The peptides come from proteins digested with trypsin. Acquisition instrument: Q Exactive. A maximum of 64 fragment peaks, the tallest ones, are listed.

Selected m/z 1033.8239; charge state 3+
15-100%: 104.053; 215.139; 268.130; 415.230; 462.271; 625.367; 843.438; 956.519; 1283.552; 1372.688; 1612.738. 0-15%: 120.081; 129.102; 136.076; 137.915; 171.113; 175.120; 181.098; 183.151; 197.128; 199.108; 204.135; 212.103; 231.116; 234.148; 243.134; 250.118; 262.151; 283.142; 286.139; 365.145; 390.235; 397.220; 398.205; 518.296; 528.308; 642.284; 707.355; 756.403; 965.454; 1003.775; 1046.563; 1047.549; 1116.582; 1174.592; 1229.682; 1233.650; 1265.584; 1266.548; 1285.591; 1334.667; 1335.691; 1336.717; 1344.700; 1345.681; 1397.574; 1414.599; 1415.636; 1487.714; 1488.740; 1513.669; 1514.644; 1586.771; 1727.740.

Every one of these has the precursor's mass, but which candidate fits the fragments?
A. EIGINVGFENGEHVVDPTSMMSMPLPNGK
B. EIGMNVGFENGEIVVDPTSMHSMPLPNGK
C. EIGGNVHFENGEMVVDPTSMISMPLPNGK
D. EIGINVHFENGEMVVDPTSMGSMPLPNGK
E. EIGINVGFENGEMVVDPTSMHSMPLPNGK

Answer: C (EIGGNVHFENGEMVVDPTSMISMPLPNGK). Totals of matched b and y ions: 7 for A, 7 for B, 20 for C, 7 for D and 7 for E.

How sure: 0.99
Peaks accounted for: 104.05 -> M immonium, 120.08 -> F immonium, 129.10 -> y1-H2O, 171.11 -> int(IG), 181.10 -> int(PT-H2O), 199.11 -> int(PT), 204.14 -> y2, 212.10 -> int(PN), 215.14 -> a2, 231.12 -> int(MV), 243.13 -> b2, 268.13 -> int(PTS-H2O), 286.14 -> int(PTS), 397.22 -> y4-H2O, 398.21 -> y4-NH3, 415.23 -> y4, 528.31 -> y5, 625.37 -> y6, 642.28 -> b12^2+, 707.36 -> b7, 756.40 -> y7, 843.44 -> y8, 956.52 -> y9, 965.45 -> b9-H2O, 1174.59 -> y11, 1265.58 -> y23^2+, 1266.55 -> b12-NH3, 1283.55 -> b12, 1372.69 -> y13, 1397.57 -> b13-NH3, 1414.60 -> b13, 1487.71 -> y14, 1513.67 -> b14, 1586.77 -> y15, 1612.74 -> b15, 1727.74 -> b16